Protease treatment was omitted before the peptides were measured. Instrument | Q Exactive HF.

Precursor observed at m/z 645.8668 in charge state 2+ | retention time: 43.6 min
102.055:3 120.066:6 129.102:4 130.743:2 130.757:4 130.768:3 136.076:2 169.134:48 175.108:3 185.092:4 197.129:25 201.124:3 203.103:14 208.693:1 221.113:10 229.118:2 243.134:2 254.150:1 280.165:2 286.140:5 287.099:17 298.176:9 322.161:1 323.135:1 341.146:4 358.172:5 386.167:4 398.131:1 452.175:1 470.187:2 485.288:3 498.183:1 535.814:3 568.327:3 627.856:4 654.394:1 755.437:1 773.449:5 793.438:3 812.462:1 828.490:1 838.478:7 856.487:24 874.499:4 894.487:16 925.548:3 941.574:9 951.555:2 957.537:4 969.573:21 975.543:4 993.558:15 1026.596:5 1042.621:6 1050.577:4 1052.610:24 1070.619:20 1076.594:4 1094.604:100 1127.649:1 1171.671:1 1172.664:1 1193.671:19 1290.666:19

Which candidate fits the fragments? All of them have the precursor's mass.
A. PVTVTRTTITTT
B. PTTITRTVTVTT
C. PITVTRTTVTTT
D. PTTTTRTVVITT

Candidate A, PVTVTRTTITTT. Totals of matched b and y ions: 18 for A, 6 for B, 9 for C and 7 for D.

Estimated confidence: 99%
Peak assignments:
y10 1094.604
a2 169.134
b2 197.129
b8 856.487
b10-H2O 1052.610
b9 969.573
b10 1070.619
y11 1193.671
y8 894.487
y9 993.558
y2-H2O 203.103
y2 221.113
b3 298.176
a9 941.574
b8-H2O 838.478
a10 1042.621
y1 120.066
y9-H2O 975.543
y10-H2O 1076.594
y7 793.438
b10 2+ 535.814
y1-H2O 102.055
b9 2+ 485.288
int VT 201.124
b3-H2O 280.165
b9-H2O 951.555
b7 755.437
b11 1171.671
a8 828.490
y3 322.161
b6 654.394